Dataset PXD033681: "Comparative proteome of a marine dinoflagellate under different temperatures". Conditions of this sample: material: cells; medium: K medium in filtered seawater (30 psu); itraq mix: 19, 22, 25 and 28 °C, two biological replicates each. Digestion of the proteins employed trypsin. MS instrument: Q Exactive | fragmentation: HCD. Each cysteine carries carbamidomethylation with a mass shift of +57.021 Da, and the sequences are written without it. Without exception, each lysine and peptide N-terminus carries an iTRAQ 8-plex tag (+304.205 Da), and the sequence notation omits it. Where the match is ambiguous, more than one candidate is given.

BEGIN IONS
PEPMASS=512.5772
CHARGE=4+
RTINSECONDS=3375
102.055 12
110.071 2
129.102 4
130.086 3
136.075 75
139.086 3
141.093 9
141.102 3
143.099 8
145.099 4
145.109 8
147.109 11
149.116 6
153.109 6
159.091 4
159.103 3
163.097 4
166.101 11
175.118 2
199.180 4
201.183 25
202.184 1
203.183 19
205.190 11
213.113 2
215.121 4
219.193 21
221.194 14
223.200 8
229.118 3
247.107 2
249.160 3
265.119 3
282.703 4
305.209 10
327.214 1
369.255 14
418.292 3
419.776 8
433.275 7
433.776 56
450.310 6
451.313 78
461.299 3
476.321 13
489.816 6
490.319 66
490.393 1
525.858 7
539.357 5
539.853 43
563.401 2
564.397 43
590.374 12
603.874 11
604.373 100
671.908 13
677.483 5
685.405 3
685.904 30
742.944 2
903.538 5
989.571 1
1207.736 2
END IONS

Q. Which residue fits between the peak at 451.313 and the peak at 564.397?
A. The residue matching the gap of 113.084 is leucine or isoleucine (L/I), residue mass 113.084.

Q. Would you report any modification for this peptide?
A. No modifications to list.

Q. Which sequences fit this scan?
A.
1. KELVEYLLK (almost certain, 99%)

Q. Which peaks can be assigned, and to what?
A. imm E at 102.055, imm Y at 136.075, VE internal at 229.118, y2²⁺ at 282.703, intact tag at 305.209, b1²⁺ at 369.255, b2²⁺ at 433.776, y1 at 451.313, b3²⁺ at 490.319, b4²⁺ at 539.853, y2 at 564.397, b5²⁺ at 604.373, y3 at 677.483, b6²⁺ at 685.904, b5 at 1207.736

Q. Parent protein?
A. Reverse transcriptase Ty1/copia-type domain-containing protein (PCOR1329_LOCUS67118, A0ABN9WKJ1, Prorocentrum cordatum), residues 224 to 232 (not unique: other genes encoding it, 5).

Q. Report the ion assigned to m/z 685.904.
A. Assignment for m/z 685.904: b6²⁺, i.e. the first 6 residues (KELVEY), charge 2+.

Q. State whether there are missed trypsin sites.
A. Yes; the enzyme missed 1, after K1.

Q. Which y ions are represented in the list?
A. y1, y2 and y3.